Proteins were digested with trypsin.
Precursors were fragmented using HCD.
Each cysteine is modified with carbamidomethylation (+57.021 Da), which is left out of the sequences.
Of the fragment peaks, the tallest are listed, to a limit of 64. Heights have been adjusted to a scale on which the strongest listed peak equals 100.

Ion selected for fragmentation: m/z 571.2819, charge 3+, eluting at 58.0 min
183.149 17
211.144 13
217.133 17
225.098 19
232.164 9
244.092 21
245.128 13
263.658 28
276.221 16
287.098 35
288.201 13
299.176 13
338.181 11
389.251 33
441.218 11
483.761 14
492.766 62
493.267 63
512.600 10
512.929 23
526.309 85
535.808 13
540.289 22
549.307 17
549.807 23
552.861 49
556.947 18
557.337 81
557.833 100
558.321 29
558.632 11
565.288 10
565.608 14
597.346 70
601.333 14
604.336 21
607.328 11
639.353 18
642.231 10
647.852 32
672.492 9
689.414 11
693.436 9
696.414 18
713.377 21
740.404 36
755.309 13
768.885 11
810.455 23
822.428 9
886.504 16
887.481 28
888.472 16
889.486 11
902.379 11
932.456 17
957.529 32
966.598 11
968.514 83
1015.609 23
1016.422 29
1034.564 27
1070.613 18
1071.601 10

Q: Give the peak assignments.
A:
ion	m/z
y2 +LR	288.201
y3 +T	389.251
y4 +H	526.309
y4++	263.658
y5 +A	597.346
y5++	299.176
y6 +V	696.414
y7 +N	810.455
y8 +F	957.529
y9 +L	1070.613
y9++	535.808
y10++ +H	604.336
y11++ +S	647.852
y12++ +M	713.377
b2 +(carb)-DQ	287.098
b5 +MSH	642.231
b6 +L	755.309
b7 +F	902.379
b8 +N	1016.422
y13-NH3++	768.885
prec-NH3+++	565.608
internal SHL	338.181

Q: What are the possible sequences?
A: (carb)-DQMSHLFNVAHTLR (prob. 0.99)

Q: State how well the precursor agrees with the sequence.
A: The deviation from the calculated m/z of 571.2826 is -1.3 ppm.